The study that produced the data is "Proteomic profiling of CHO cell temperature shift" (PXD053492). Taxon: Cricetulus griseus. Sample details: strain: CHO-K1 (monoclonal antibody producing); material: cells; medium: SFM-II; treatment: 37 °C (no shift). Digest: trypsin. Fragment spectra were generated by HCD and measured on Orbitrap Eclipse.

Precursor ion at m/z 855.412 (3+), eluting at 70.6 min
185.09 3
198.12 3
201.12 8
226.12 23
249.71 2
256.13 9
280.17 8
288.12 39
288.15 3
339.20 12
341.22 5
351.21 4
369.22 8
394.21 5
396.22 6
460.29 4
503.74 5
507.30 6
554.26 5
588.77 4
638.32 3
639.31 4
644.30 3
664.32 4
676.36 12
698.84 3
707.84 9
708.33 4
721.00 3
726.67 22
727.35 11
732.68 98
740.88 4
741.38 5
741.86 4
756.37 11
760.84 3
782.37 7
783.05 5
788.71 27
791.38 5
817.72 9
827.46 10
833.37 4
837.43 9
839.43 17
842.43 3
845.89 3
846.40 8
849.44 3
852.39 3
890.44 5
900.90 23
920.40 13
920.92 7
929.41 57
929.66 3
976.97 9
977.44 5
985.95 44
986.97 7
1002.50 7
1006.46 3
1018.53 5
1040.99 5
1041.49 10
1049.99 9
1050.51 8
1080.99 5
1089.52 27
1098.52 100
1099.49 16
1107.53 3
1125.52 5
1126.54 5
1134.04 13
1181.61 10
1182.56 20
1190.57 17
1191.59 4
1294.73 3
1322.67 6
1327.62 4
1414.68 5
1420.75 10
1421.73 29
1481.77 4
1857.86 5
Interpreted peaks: {"y4": 460.29, "y6 +SE": 676.36, "y7 +Y": 839.43, "y8 +Y": 1002.50, "y9 +S": 1089.52, "y10 +T": 1190.57, "y11 +H": 1327.62, "y11 2+": 664.32, "y12 +S": 1414.68, "y12 2+": 707.84, "y15 2+ +SSD": 852.39, "y16 2+ +P": 900.90, "y17 +G": 1857.86, "y17 2+": 929.41, "y18 2+ +L": 985.95, "y19 2+ +Q": 1049.99, "y20 2+ +P": 1098.52, "y21 2+ +A": 1134.04, "y22 2+ +P": 1182.56, "y22 3+": 788.71, "y23 3+ +S": 817.72, "b2 +LS": 201.12, "b4 +PA": 369.22, "y12-H2O 2+": 698.84, "y17-H2O 2+": 920.40, "y17-NH3 2+": 920.92, "y18-H2O 2+": 976.97, "y18-NH3 2+": 977.44, "y19-H2O 2+": 1040.99, "y19-NH3 2+": 1041.49, "y21-NH3 2+": 1125.52, "b3-H2O": 280.17, "b4-H2O": 351.21, "b11-NH3": 1018.53, "a4": 341.22, "int. SP": 185.09, "int. PQ-CO": 198.12, "int. PQ": 226.12, "int. SPA": 256.13, "int. PAPQ": 394.21, "int. PQLG": 396.22, "int. PAPQL": 507.30}
Candidate peptides: {"LSPAPQLGPSSDSHTSYYSESVVR": 0.99}
PTMs: none | Calculated mass: 2563.2191 Da | Backbone bonds with an ion: 17 of 23 | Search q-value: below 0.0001 | From protein: Protein unc-84-like B (Sun2, G3I2J5) | Protein positions: 53-76